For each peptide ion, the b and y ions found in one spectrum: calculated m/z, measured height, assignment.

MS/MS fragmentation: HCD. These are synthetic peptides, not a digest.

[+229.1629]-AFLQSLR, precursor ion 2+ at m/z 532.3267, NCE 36
175.119 ... 100 "y1"
288.203 ... 9 "y2"
301.207 ... 30 "b1"
375.235 ... 8 "y3"
448.276 ... 50 "b2"
503.294 ... 9 "y4"
561.360 ... 60 "b3"
616.378 ... 14 "y5"
689.418 ... 52 "b4"
763.446 ... 30 "y6"
776.450 ... 56 "b5"
889.534 ... 15 "b6"

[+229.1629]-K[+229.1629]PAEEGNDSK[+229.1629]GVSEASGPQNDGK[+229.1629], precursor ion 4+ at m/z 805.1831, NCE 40
294.218 ... 15 "b1²⁺"
376.276 ... 13 "y1"
378.263 ... 4 "b3²⁺"
395.716 ... 2 "y5²⁺"
433.297 ... 100 "y2"
442.784 ... 9 "b4²⁺"
444.243 ... 11 "y6²⁺"
472.754 ... 3 "y7²⁺"
507.305 ... 10 "b5²⁺"
535.816 ... 4 "b6²⁺"
548.324 ... 34 "y3"
582.000 ... 4 "b10³⁺"
587.428 ... 49 "b1"
592.837 ... 6 "b7²⁺"
601.007 ... 11 "b11³⁺"
634.030 ... 9 "b12³⁺"
650.351 ... 23 "b8²⁺"
662.367 ... 55 "y4"
663.040 ... 13 "b13³⁺"
693.867 ... 2 "b9²⁺"
706.055 ... 29 "b14³⁺"
729.734 ... 12 "b15³⁺"
755.518 ... 3 "b3"
758.744 ... 13 "b16³⁺"
777.751 ... 11 "b17³⁺"
790.426 ... 13 "y5"
810.102 ... 3 "b18³⁺"
872.496 ... 9 "b10²⁺"
884.561 ... 5 "b4"
887.478 ... 14 "y6"
901.007 ... 9 "b11²⁺"
944.500 ... 14 "y7"
950.541 ... 8 "b12²⁺"
960.015 ... 3 "y15²⁺"
994.057 ... 5 "b13²⁺"
1013.603 ... 5 "b5"
1031.532 ... 10 "y8"
1058.578 ... 20 "b14²⁺"
1094.097 ... 13 "b15²⁺"
1102.569 ... 6 "y9"
1137.613 ... 14 "b16²⁺"
1166.123 ... 13 "b17²⁺"
1299.694 ... 14 "b8"
1316.149 ... 3 "y22²⁺"
1318.644 ... 5 "y11"

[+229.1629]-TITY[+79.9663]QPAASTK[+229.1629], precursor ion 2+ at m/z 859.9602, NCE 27
331.218 ... 49 "b1"
376.276 ... 39 "y1"
444.302 ... 73 "b2"
477.323 ... 22 "y2"
545.350 ... 25 "b3"
564.355 ... 43 "y3"
635.393 ... 44 "y4"
706.430 ... 5 "y5"
788.379 ... 21 "b4"
803.482 ... 100 "y6"
916.438 ... 81 "b5"
931.541 ... 23 "y7"
1084.528 ... 24 "b7"
1155.565 ... 20 "b8"
1174.571 ... 10 "y8"
1242.597 ... 4 "b9"
1275.618 ... 38 "y9"
1343.645 ... 4 "b10"
1388.702 ... 16 "y10"

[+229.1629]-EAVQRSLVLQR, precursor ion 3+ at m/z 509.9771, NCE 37
175.119 ... 96 "y1"
303.178 ... 13 "y2"
359.213 ... 22 "b1"
407.243 ... 26 "b5²⁺"
416.262 ... 39 "y3"
430.250 ... 67 "b2"
436.277 ... 5 "y7²⁺"
450.759 ... 15 "b6²⁺"
500.307 ... 9 "y8²⁺"
507.301 ... 67 "b7²⁺"
515.330 ... 54 "y4"
529.318 ... 78 "b3"
549.841 ... 6 "y9²⁺"
556.835 ... 100 "b8²⁺"
585.359 ... 49 "y10²⁺"
613.377 ... 57 "b9²⁺"
628.414 ... 32 "y5"
657.377 ... 24 "b4"
677.406 ... 47 "b10²⁺"
715.446 ... 78 "y6"
1013.594 ... 7 "b7"
1112.662 ... 7 "b8"
1225.747 ... 3 "b9"

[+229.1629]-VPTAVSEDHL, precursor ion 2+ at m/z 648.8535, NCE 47
269.161 ... 37 "y2"
329.239 ... 100 "b1"
384.188 ... 8 "y3"
426.291 ... 4 "b2"
513.230 ... 1 "y4"
527.339 ... 19 "b3"
598.376 ... 41 "b4"
600.262 ... 5 "y5"
697.445 ... 9 "b5"
699.331 ... 1 "y6"
784.477 ... 3 "b6"
913.519 ... 1 "b7"
1028.546 ... 3 "b8"

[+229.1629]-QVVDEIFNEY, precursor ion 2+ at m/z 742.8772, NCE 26
182.081 ... 4 "y1"
311.124 ... 6 "y2"
425.167 ... 6 "y3"
556.366 ... 8 "b3"
572.235 ... 3 "y4"
671.393 ... 11 "b4"
800.435 ... 49 "b5"
913.519 ... 100 "b6"
1060.588 ... 42 "b7"
1174.631 ... 18 "b8"
1303.673 ... 3 "b9"

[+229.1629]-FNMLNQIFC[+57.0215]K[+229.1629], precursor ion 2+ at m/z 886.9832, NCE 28
376.276 ... 47 "y1"
377.239 ... 50 "b1"
491.282 ... 41 "b2"
536.306 ... 58 "y2"
622.322 ... 69 "b3"
683.375 ... 100 "y3"
735.406 ... 65 "b4"
796.459 ... 43 "y4"
849.449 ... 41 "b5"
924.517 ... 37 "y5"
977.508 ... 53 "b6"
1038.560 ... 68 "y6"
1090.592 ... 59 "b7"
1151.644 ... 40 "y7"
1237.660 ... 37 "b8"
1282.685 ... 14 "y8"
1396.728 ... 38 "y9"
1397.691 ... 36 "b9"

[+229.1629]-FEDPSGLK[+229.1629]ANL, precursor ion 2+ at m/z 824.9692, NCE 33
377.239 ... 12 "b1"
506.281 ... 13 "b2"
621.308 ... 100 "b3"
666.882 ... 26 "b8²⁺"
674.440 ... 7 "y4"
702.400 ... 14 "b9²⁺"
759.422 ... 23 "b10²⁺"
787.524 ... 2 "y5"
805.393 ... 2 "b5"
844.545 ... 4 "y6"
862.414 ... 2 "b6"
931.577 ... 2 "y7"
975.498 ... 5 "b7"
1028.630 ... 62 "y8"
1143.657 ... 5 "y9"
1272.700 ... 4 "y10"

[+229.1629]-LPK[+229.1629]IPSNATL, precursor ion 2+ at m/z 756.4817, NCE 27
233.150 ... 3 "y2"
343.254 ... 100 "b1"
440.307 ... 1 "b2"
504.355 ... 1 "b5²⁺"
547.871 ... 8 "b6²⁺"
585.358 ... 13 "y9²⁺"
602.314 ... 22 "y6"
604.892 ... 24 "b7²⁺"
640.411 ... 57 "b8²⁺"
690.934 ... 75 "b9²⁺"
715.398 ... 3 "y7"
797.565 ... 4 "b3"
910.649 ... 18 "b4"
1169.709 ... 52 "y9"

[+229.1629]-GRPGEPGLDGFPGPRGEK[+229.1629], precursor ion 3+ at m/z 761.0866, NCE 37
287.192 ... 3 "b1"
299.187 ... 1 "b4²⁺"
363.708 ... 4 "b5²⁺"
376.276 ... 15 "y1"
408.250 ... 2 "y5²⁺"
443.293 ... 16 "b2"
485.288 ... 11 "y7²⁺"
497.288 ... 1 "b8²⁺"
505.318 ... 2 "y2"
554.801 ... 16 "b9²⁺"
558.822 ... 1 "y8²⁺"
562.340 ... 12 "y3"
583.312 ... 9 "b10²⁺"
587.333 ... 100 "y9²⁺"
597.367 ... 2 "b4"
644.846 ... 2 "y10²⁺"
656.846 ... 8 "b11²⁺"
705.372 ... 2 "b12²⁺"
726.410 ... 18 "b5"
733.883 ... 2 "b13²⁺"
778.425 ... 24 "y13²⁺"
842.946 ... 1 "y14²⁺"
860.460 ... 4 "b15²⁺"
871.457 ... 1 "y15²⁺"
872.515 ... 1 "y6"
880.484 ... 3 "b7"
919.984 ... 19 "y16²⁺"
969.568 ... 8 "y7"
993.568 ... 3 "b8"
1108.595 ... 53 "b9"
1165.616 ... 5 "b10"
1173.658 ... 7 "y9"
1288.685 ... 1 "y10"
1312.685 ... 7 "b11"
1555.843 ... 2 "y13"